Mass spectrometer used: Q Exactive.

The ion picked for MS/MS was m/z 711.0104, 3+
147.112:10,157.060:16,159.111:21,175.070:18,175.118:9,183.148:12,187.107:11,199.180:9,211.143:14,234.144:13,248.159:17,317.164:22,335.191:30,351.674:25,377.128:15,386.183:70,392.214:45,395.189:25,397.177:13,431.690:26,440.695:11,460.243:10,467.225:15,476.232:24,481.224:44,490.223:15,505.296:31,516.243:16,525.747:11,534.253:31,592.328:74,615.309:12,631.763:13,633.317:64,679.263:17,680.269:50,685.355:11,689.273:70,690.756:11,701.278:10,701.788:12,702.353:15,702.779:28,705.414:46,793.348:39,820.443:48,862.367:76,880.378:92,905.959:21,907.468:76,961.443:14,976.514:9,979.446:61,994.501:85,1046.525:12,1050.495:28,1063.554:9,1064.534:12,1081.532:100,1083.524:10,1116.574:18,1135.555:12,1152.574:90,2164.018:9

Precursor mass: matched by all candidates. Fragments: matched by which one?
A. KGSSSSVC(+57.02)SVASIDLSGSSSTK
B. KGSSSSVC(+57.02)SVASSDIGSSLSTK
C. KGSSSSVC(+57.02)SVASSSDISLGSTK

Candidate C. Matched fragment ions of the b and y series: 17 for A, 18 for B and 23 for C.

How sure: near certain
Matched peaks:
| m/z | ion |
|---|---|
| 147.112 | y1 |
| 157.060 | internal SS-H2O |
| 159.111 | internal SV-CO |
| 175.070 | internal SS |
| 187.107 | internal SV |
| 248.159 | y2 |
| 317.164 | b7++ |
| 335.191 | y3 |
| 377.128 | internal SSSD |
| 392.214 | y4 |
| 397.177 | b8++ |
| 431.690 | b9-H2O++ |
| 440.695 | b9++ |
| 481.224 | b10-H2O++ |
| 490.223 | b10++ |
| 505.296 | y5 |
| 516.243 | b6-H2O |
| 525.747 | b11++ |
| 534.253 | b6 |
| 592.328 | y6 |
| 615.309 | b7-H2O |
| 633.317 | b7 |
| 705.414 | y7 |
| 793.348 | b8 |
| 820.443 | y8 |
| 862.367 | b9-H2O |
| 880.378 | b9 |
| 907.468 | y9 |
| 961.443 | b10-H2O |
| 979.446 | b10 |
| 994.501 | y10 |
| 1050.495 | b11 |
| 1081.532 | y11 |
| 1135.555 | y12-NH3 |
| 1152.574 | y12 |